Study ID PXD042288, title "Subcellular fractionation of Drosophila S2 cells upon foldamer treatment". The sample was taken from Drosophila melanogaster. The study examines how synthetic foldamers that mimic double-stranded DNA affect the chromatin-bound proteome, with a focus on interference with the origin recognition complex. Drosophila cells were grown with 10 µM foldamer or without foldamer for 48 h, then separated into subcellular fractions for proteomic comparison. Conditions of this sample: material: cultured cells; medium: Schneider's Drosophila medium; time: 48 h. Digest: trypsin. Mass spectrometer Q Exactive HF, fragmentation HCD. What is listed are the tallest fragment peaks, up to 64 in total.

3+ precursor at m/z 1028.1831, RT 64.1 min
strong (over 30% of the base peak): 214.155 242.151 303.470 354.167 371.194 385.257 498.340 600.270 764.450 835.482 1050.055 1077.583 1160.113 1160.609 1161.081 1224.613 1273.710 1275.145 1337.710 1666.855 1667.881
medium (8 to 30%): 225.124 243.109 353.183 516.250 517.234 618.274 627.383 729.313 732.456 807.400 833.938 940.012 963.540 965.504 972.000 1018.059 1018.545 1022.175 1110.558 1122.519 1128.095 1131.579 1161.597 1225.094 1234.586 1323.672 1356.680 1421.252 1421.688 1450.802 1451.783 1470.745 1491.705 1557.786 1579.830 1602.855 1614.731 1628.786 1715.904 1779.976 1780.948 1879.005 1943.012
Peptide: QLEYTEGYGVYLSEIIM[+15.9949]NQAHELPLR
Confidence: 0.99
Modifications: oxidation on M17 | Monoisotopic mass: 3081.5117 Da | Explained intensity: 73% | Backbone bonds with an ion: 19 of 25 | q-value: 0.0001 | Organism: Drosophila melanogaster | Order not fixed by the main ion series: Q1-L2, T5-E6, G9-V10, Y11-L12, P24-R26
Fragment matches: 385.26 y3+ | 498.34 y4+ | 627.38 y5+ | 764.45 y6+ | 835.48 y7+ | 963.54 y8+ | 1077.58 y9+ | 1224.61 y10+ | 1337.71 y11+ | 1450.80 y12+ | 1579.83 y13+ | 1666.86 y14+ | 833.94 y14++ | 1943.01 y16+ | 972.00 y16++ | 1050.06 y18++ | 1131.58 y19++ | 1160.11 y20++ | 1275.15 y22++ | 1356.68 y23++ | 242.15 b2+ | 371.19 b3+ | 1273.71 y11-CH4SO+ | 1602.86 y14-CH4SO+ | 1879.01 y16-CH4SO+ | 940.01 y16-CH4SO++ | 1018.06 y18-CH4SO++ | 1128.10 y20-CH4SO++ | 225.12 b2-NH3+ | 353.18 b3-H2O+ | 354.17 b3-NH3+ | 516.25 b4-H2O+ | 517.23 b4-NH3+ | 618.27 b5-NH3+ | 1122.52 b10-H2O+ | 1614.73 b14-H2O+ | 214.16 a2+ | 1022.18 p-H2O+++ | 243.11 internal NQ | 1160.61 y20++ M+1